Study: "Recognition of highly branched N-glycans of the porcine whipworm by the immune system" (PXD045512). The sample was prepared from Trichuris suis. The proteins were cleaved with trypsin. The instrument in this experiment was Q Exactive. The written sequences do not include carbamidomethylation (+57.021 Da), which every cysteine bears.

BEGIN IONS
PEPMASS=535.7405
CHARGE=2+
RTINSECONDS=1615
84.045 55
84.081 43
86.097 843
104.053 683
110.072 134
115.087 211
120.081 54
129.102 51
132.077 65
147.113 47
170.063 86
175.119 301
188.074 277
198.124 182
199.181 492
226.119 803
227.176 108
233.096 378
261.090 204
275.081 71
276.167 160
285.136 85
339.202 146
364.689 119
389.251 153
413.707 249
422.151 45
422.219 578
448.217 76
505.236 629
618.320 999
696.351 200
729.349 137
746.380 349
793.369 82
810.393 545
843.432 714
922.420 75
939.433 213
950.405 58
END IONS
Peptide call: MENCFLTR, probability 99%
Mods: only the fixed ones
Chemical formula: C44H71N13O14S2
Mass error: -1.9 ppm
Intensity explained: 37%
Bond coverage: 6 of 7
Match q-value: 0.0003
From protein: phosphoenolpyruvate carboxykinase (GTP) (M513_02015, A0A085MIT4)
Position in protein: 86-93
Taxon: Trichuris suis
Neutral mass: 1069.466 Da
Residues whose order the peaks leave open: C4-F5
Ions assigned:
ion	m/z
y1	175.12
y2	276.17
y3	389.25
y5	696.35
y6	810.39
y7	939.43
b2	261.09
y6-NH3	793.37
a2	233.10
internal-NCF	422.15
Imm-E-H2O	84.05
Imm-L/I	86.10
Imm-M	104.05
Imm-F	120.08
Further peaks fit a co-eluting peptide: ILPQLGGSER, charge 2, m/z 535.30; its peaks: b2 227.18, y4 448.22, y5 505.24, y6 618.32, y7 746.38, y8 843.43